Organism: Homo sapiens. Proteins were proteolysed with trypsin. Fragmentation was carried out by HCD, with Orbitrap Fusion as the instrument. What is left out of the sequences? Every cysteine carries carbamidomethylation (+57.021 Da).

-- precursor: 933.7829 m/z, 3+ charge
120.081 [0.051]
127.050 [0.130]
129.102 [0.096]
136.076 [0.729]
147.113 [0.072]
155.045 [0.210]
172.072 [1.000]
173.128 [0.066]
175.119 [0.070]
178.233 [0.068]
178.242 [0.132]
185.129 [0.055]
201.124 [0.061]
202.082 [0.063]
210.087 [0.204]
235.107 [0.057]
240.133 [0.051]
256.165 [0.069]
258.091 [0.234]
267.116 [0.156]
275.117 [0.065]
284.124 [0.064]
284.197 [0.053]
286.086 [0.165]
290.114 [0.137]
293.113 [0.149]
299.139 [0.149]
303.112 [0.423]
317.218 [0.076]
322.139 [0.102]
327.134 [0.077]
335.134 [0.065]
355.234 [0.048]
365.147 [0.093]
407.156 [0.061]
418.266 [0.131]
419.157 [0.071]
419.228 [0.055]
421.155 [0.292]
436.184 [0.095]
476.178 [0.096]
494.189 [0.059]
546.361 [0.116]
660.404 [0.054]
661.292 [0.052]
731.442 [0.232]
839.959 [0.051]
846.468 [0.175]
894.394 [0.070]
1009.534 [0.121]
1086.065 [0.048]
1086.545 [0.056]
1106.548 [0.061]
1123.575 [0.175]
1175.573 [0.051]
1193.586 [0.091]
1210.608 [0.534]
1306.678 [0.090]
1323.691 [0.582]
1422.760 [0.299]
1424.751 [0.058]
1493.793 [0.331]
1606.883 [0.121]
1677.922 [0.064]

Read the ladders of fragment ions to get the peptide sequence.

The precursor at m/z 933.7829 with charge 3+ has a neutral mass of 2798.327 Da.

y ladder (C-terminus first), start = water + proton (19.018):
y1 147.113: +128.095 = K
y3 317.218: +170.105 = possibly A + V, or G + L/I (order not shown)
y4 418.266: +101.048 = T
y5 546.361: +128.095 = K
y6 660.404: +114.043 = N
y7 731.442: +71.038 = A
y8 846.468: +115.026 = D
y9 1009.534: +163.066 = Y
y10 1123.575: +114.041 = N
y11 1210.608: +87.033 = S
y12 1323.691: +113.083 = L/I
y13 1422.760: +99.069 = V
y14 1493.793: +71.033 = A
y15 1606.883: +113.090 = L/I
y16 1677.922: +71.039 = A
Last y -> MH+ (whole peptide): 1121.41 = a stretch that the mass alone does not identify

Starting from a proton (1.007), the b series reads from the N-terminus:
b2 172.072: +171.065 = possibly G + N (order not shown)
b3 303.112: +131.040 = M

Given the precursor mass, the b ion at 303.112 and the y ion at 1677.922 break bonds that are 819.31 apart: a stretch that the mass alone does not identify

That gives (171.065 Da)M(819.31 Da)ALAVLSNYDANKT(170.105 Da)K; these steps do not settle the rest. L stands for leucine or isoleucine, which have the same mass.

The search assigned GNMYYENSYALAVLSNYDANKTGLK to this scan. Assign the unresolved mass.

Gap 171.065 -> GN (171.064)
Gap 819.31 -> YYENSY (819.308)
Gap 170.105 -> GL (170.106)
The peptide's calculated mass is 2798.322 Da.

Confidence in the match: 99%
Fragment ions: y1-18 = 129.102, imm. Y = 136.076, y1 = 147.113, b2-17 = 155.045, b2 = 172.072, AL internal = 185.129, y4-17(2+) = 201.124, NS internal = 202.082, YA internal = 235.107, ALA internal = 256.165, a3 = 275.117, LAV internal = 284.197, b3-17 = 286.086, YE internal = 293.113, YY-28 internal = 299.139, b3 = 303.112, y3 = 317.218, SYA internal = 322.139, YY internal = 327.134, ALAV internal = 355.234, NSY internal = 365.147, YEN internal = 407.156, y4 = 418.266, YALA internal = 419.228, NSYA internal = 436.184, YENS internal = 494.189, y5 = 546.361, y6 = 660.404, y7 = 731.442, y8 = 846.468, y9 = 1009.534, y10-17 = 1106.548, y10 = 1123.575, y11-17 = 1193.586, y11 = 1210.608, y12 = 1323.691, y13 = 1422.760, y14 = 1493.793, y15 = 1606.883, y16 = 1677.922